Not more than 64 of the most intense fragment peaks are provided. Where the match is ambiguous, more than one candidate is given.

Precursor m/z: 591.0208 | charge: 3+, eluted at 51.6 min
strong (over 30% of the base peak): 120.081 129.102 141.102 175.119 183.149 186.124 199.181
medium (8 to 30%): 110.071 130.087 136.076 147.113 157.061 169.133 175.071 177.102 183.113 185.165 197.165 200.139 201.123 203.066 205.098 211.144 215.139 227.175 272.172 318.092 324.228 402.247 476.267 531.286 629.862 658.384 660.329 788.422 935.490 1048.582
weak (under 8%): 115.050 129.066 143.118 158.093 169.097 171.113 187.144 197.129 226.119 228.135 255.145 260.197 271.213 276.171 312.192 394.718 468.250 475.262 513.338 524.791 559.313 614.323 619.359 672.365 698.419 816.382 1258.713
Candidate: [Carbamidomethyl]-KILTPIIFKEENLR - 75% or K[Carbamidomethyl]ILTPIIFKEENLR - 10%
The site of the modification is ambiguous.
Protein match: Small ribosomal subunit protein mS22 (MRPS22, P82650); Protein positions: 203-216; Taxon: Homo sapiens; Precursor neutral mass: 1770.041 Da
Interpreted peaks (top candidate):
m/z 175.119: y1
m/z 402.247: y3
m/z 531.286: y4
m/z 660.329: y5
m/z 788.422: y6
m/z 394.718: y6^2
m/z 935.490: y7
m/z 468.250: y7^2
m/z 1048.582: y8
m/z 524.791: y8^2
m/z 1258.713: y10
m/z 629.862: y10^2
m/z 186.124: b1
m/z 513.338: b4
m/z 158.093: y1-NH3
m/z 141.102: b2-H2O^2
m/z 271.213: a2
m/z 183.149: internal PI-CO
m/z 187.144: internal LT-CO
m/z 197.129: internal LT-H2O
m/z 199.181: internal IL-CO
m/z 200.139: internal NL-CO
m/z 211.144: internal PI
m/z 215.139: internal LT
m/z 227.175: internal IL
m/z 228.135: internal NL
m/z 276.171: internal FK
m/z 312.192: internal LTP
m/z 324.228: internal PII
m/z 120.081: immonium F

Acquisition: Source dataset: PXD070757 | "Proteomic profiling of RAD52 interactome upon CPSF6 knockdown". The sample was prepared from Homo sapiens. Conditions of this sample: strain: HEK293T; material: cells; treatment: RAD52-FLAG bait; extract: anti-FLAG immunoprecipitation. The proteins had been digested by trypsin. MS instrument: Q Exactive | fragmentation: HCD.